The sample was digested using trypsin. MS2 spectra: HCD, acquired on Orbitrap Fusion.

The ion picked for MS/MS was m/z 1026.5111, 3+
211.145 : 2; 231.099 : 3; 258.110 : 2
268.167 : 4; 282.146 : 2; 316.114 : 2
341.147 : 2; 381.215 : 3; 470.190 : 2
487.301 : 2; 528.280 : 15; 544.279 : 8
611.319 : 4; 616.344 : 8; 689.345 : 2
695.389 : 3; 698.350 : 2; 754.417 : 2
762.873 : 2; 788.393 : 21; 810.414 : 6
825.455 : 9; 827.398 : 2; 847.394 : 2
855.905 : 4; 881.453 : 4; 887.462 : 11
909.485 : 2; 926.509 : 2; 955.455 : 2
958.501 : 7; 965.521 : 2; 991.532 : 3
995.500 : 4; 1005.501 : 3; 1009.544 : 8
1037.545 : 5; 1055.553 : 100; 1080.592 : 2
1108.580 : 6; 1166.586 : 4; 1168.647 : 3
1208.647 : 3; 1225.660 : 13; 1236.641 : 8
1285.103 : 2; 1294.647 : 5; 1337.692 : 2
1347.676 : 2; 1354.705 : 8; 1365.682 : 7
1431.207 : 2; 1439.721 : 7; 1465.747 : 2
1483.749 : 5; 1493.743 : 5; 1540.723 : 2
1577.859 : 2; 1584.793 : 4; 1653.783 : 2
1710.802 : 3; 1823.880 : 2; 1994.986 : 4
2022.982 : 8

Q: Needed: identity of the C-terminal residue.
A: Arginine, i.e. R.

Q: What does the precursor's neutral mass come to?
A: From (m/z − 1.00728) × 3 we get 3076.511 Da.

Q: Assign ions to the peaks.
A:
y4: 487.30
y5 +E: 616.34
y7 +GD: 788.39
y8 +V: 887.46
y9 +A: 958.50
y10 +P: 1055.55
y10²⁺: 528.28
y11 +L: 1168.65
y12 +G: 1225.66
y13 +E: 1354.71
y14 +E: 1483.75
y15 +T: 1584.79
y26²⁺: 1439.72
b6: 695.39
b7 +D: 810.41
b8 +A: 881.45
b9 +N: 995.50
b10 +L: 1108.58
b11 +Q: 1236.64
b12 +E: 1365.68
b13 +Q: 1493.74
b17²⁺: 955.46
b18 +L: 2022.98
y10-H2O: 1037.55
y14-H2O: 1465.75
y17-H2O: 1823.88
y26-NH3²⁺: 1431.21
b12-H2O: 1347.68
a10: 1080.59
a11: 1208.65
a12: 1337.69
a18: 1994.99
int(PL): 211.15
int(TE): 231.10
int(QE): 258.11
int(GLP): 268.17
int(EEG): 316.11
int(PLERD): 611.32

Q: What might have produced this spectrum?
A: AQPLERDANLQEQTEEGLPAVGDEQLAR
ID confidence: 99%
Runners-up: none close